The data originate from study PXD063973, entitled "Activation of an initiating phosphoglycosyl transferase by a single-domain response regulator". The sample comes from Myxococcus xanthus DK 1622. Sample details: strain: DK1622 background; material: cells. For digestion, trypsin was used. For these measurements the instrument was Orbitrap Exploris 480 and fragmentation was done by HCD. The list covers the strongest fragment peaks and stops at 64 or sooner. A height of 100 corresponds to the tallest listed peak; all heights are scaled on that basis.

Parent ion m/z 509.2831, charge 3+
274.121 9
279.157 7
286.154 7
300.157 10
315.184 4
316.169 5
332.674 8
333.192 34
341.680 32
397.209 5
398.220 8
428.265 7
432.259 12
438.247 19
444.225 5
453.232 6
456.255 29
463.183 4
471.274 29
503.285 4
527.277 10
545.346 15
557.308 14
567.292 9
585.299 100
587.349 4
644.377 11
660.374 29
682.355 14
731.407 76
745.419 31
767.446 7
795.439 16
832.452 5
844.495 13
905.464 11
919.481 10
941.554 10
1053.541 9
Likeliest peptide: ERGLEPLADLVWK
How sure: firm
Alternative assignments: n/a
Modified residues: none
Formula: C70H112N18O20
Theoretical neutral mass: 1524.8300 Da
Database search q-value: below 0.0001
Stretches of unproven order: E1-R2, G3-L4, W12-K13
Assignments: b2 at 286.154, GLE internal at 300.157, a3 at 315.184, y2-NH3 at 316.169, b6-H2O++ at 332.674, y2 at 333.192, b6++ at 341.680, GLEP internal at 397.209, b7++ at 398.220, a4 at 428.265, y3 at 432.259, b4-H2O at 438.247, b4 at 456.255, y8++ at 471.274, p-H2O+++ at 503.285, y9-NH3++ at 527.277, y4 at 545.346, a5 at 557.308, b5-H2O at 567.292, b5 at 585.299, y5 at 660.374, b6 at 682.355, y6 at 731.407, a7 at 767.446, b7 at 795.439, y7 at 844.495, y8 at 941.554